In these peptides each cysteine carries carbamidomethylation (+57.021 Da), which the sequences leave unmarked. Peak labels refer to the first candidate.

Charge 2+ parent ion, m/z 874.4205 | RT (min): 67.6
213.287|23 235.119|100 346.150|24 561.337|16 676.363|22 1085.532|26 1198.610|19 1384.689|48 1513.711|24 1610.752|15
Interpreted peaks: 561.337 (y5), 676.363 (y6), 1085.532 (y9), 1198.610 (y10), 1384.689 (y12), 1513.711 (y13), 1610.752 (y14), 235.119 (b2), 346.150 (b3-H2O)
Likeliest peptide: HPEADIFFDDVTVSR (70%); else HPEADLFFDDVTVSR (30%)
Precursor neutral mass: 1746.826 Da

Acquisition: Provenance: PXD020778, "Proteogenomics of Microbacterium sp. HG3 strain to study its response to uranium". Material from Microbacterium sp. was analysed. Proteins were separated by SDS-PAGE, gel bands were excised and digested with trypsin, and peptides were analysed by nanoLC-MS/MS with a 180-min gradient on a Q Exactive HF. The digestion used trypsin. The instrument used was Q Exactive HF.